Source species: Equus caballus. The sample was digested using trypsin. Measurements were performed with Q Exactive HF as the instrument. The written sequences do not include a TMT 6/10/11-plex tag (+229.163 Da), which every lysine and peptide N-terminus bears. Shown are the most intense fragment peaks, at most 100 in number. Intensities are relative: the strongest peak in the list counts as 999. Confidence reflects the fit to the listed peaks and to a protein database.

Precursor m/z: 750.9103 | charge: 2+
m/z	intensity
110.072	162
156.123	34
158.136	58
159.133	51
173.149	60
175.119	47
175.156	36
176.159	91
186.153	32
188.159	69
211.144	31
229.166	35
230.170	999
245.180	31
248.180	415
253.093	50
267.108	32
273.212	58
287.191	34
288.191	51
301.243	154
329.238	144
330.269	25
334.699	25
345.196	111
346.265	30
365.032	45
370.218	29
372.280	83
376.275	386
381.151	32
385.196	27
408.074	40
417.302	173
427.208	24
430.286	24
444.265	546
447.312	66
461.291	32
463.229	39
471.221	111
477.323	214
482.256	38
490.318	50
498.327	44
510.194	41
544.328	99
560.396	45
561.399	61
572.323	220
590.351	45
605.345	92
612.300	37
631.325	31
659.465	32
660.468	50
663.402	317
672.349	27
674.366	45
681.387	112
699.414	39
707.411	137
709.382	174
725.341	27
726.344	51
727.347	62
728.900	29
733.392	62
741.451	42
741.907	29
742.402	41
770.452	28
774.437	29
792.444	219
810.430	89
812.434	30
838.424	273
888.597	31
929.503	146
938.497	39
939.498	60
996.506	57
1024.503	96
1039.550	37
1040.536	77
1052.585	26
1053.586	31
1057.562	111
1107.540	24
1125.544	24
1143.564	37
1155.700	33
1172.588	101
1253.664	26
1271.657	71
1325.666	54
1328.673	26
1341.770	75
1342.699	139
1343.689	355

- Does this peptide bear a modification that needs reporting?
  Modifications to report: none.

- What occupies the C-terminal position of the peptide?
  It is lysine (K).

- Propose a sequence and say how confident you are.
  VDQHEWTK
Match probability: 0.99

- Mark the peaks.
  110.072  imm(H)
230.170  tag ion
301.243  a1
329.238  b1
376.275  y1
381.151  internal-DQH
444.265  b2
477.323  y2
510.194  internal-DQHE
544.328  a3
572.323  b3
663.402  y3
681.387  a4
709.382  b4
741.907  p-H2O²⁺
742.402  p-NH3²⁺
774.437  y4-H2O
792.444  y4
810.430  a5
838.424  b5
929.503  y5
996.506  a6
1024.503  b6
1039.550  y6-H2O
1040.536  y6-NH3
1057.562  y6
1107.540  b7-H2O
1125.544  b7
1172.588  y7

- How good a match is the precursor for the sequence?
  Compared with the calculated m/z (750.9142), the error amounts to -5.2 ppm.

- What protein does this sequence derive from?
  Titin (TTN, A0A5F5PKC5), residues 30964 to 30971.